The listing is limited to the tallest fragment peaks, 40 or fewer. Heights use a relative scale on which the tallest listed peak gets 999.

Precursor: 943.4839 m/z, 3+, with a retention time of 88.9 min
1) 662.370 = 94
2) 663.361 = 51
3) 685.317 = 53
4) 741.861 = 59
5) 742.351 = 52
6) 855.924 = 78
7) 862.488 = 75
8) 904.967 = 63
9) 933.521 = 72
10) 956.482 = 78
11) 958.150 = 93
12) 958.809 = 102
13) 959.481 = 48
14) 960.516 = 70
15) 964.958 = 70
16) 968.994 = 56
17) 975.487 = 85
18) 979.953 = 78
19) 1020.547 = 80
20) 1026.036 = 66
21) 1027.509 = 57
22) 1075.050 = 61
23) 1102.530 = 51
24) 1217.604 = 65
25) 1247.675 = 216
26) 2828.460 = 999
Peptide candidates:
1) ELESSSPAPGGGSAAALVGAVSASLGLMVSR: 60%
2) something else: 40%
Assignments:
1) 662.370 = 94 [y_6]
2) 663.361 = 51 [n/a]
3) 685.317 = 53 [n/a]
4) 741.861 = 59 [n/a]
5) 742.351 = 52 [n/a]
6) 855.924 = 78 [n/a]
7) 862.488 = 75 [y_8]
8) 904.967 = 63 [n/a]
9) 933.521 = 72 [y_9]
10) 956.482 = 78 [n/a]
11) 958.150 = 93 [n/a]
12) 958.809 = 102 [n/a]
13) 959.481 = 48 [n/a]
14) 960.516 = 70 [n/a]
15) 964.958 = 70 [n/a]
16) 968.994 = 56 [n/a]
17) 975.487 = 85 [n/a]
18) 979.953 = 78 [n/a]
19) 1020.547 = 80 [y_10]
20) 1026.036 = 66 [n/a]
21) 1027.509 = 57 [n/a]
22) 1075.050 = 61 [n/a]
23) 1102.530 = 51 [n/a]
24) 1217.604 = 65 [n/a]
25) 1247.675 = 216 [y_13]
26) 2828.460 = 999 [precursor]

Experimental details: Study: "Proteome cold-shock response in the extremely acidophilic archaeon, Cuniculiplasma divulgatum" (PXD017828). The sample analysed here came from Cuniculiplasma divulgatum. Sample conditions: strain: S5 (JCM 30642T); material: cells; medium: modified DSMZ medium 88. The protein sample was treated with trypsin for digestion.